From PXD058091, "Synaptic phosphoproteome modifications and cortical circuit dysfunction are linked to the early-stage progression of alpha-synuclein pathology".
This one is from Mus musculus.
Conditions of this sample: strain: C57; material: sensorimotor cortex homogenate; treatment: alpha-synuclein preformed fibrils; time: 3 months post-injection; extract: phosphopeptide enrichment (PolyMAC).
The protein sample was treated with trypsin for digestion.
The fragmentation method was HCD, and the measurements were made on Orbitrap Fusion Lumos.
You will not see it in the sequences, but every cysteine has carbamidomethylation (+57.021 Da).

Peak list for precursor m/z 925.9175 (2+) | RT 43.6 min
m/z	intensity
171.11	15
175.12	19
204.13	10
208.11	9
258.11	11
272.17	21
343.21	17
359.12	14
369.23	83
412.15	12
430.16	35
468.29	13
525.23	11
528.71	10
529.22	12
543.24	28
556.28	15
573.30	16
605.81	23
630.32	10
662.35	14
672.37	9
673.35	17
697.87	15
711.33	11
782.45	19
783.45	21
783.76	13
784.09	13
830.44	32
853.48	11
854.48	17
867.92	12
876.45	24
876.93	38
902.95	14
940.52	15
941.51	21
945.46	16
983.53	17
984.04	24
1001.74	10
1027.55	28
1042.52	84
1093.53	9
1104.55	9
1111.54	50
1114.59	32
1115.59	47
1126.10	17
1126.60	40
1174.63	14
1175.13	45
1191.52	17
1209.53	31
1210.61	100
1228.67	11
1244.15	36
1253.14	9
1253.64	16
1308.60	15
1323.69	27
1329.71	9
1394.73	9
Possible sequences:
1. DGGEALVS(+79.97)PDGTVTEAPR (0.99)
Elemental formula: C73H120N21O33P
Explained intensity: 48%
Observed mass: 1849.820 Da
Marked peaks:
m/z 175.12: y1 +R
m/z 272.17: y2 +P
m/z 343.21: y3 +A
m/z 573.30: y5 +TE
m/z 672.37: y6 +V
m/z 830.44: y8 +GT
m/z 945.46: y9 +D
m/z 1042.52: y10 +P
m/z 1209.53: y11 +S(+79.97)
m/z 1308.60: y12 +V
m/z 711.33: y13 2+ +L
m/z 359.12: b4
m/z 430.16: b5 +A
m/z 543.24: b6 +L
m/z 556.28: y5-NH3
m/z 1111.54: y11-H3PO4
m/z 1191.52: y11-H2O
m/z 1210.61: y12-H3PO4
m/z 605.81: y12-H3PO4 2+
m/z 1323.69: y13-H3PO4
m/z 662.35: y13-H3PO4 2+
m/z 1394.73: y14-H3PO4
m/z 697.87: y14-H3PO4 2+
m/z 412.15: b5-H2O
m/z 525.23: b6-H2O
m/z 876.93: p-H3PO4 2+
m/z 258.11: internal-GEA